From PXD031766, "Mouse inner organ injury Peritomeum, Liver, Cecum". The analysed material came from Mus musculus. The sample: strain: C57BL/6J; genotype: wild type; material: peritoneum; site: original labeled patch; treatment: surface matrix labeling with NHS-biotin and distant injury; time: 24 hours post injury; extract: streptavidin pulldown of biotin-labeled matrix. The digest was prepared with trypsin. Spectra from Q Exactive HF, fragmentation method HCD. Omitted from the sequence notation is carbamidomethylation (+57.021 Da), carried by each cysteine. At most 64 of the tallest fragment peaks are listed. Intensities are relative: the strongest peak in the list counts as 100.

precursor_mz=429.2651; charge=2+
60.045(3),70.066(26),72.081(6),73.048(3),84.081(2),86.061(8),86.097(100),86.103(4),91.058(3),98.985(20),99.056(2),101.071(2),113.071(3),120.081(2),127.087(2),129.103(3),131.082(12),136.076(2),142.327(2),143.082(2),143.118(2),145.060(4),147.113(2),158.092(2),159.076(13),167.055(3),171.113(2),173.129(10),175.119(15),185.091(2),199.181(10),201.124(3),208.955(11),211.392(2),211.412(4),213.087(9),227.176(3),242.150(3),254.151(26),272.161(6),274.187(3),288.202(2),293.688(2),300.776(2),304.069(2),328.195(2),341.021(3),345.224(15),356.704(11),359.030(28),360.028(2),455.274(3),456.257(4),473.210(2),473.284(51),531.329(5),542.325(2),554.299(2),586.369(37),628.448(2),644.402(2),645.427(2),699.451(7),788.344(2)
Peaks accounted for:
  175.119 y1+ +R
  274.187 y2+ +V
  345.224 y3+ +A
  473.284 y4+ +Q
  586.369 y5+ +L
  293.688 y5++
  699.451 y6+ +L
  159.076 b2+ +AS
  272.161 b3+ +L
  158.092 y1-NH3+
  328.195 y3-NH3+
  455.274 y4-H2O+
  456.257 y4-NH3+
  254.151 b3-H2O+
  131.082 a2+
  143.118 int. AV-CO
  171.113 int. AV
  173.129 int. SL-CO
  199.181 int. LL-CO
  201.124 int. SL
  227.176 int. LL
  242.150 int. LQ
  60.045 immonium S
  72.081 immonium V
  86.097 immonium L/I
  101.071 immonium Q
Proposed sequence: ASLLQAVR
Match confidence: near certain
Mods: none; Formula: C37H68N12O11; Matched intensity: 65%; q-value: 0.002; From protein: Matrilin-1 (Matn1, P51942); Organism: Mus musculus; Neutral mass: 856.516 Da; Order not shown by the fragments: A1-S2